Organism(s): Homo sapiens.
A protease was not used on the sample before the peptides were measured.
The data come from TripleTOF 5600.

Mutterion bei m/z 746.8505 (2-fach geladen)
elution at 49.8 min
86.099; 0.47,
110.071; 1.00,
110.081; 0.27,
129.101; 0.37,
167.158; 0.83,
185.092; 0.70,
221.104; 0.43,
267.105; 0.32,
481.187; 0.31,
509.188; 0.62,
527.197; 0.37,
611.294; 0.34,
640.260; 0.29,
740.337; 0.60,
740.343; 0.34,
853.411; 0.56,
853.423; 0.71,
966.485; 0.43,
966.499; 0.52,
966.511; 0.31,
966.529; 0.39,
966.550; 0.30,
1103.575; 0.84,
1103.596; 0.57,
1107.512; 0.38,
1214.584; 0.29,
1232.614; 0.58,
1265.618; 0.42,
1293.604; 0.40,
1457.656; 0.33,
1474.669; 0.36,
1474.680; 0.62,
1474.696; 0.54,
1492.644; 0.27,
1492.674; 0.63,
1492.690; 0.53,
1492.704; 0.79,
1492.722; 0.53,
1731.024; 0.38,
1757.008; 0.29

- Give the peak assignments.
  immonium L/I 86.099 | immonium H 110.071 | b4-H2O 509.188 | b4 527.197 | y4 611.294 | y5 740.337 | y6 853.423 | y7 966.499 | y8 1103.575 | b9-H2O 1107.512 | y9-H2O 1214.584 | y9 1232.614 | b10-H2O 1293.604 | precursor 1492.690

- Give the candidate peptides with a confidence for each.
  EMEHLLERSWY, almost certain, 99%

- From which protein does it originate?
  E3 ubiquitin-protein ligase synoviolin (SYVN1, Q86TM6), residues 73 to 83.

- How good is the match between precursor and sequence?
  A theoretical m/z of 746.8481 puts the error at +3.2 ppm.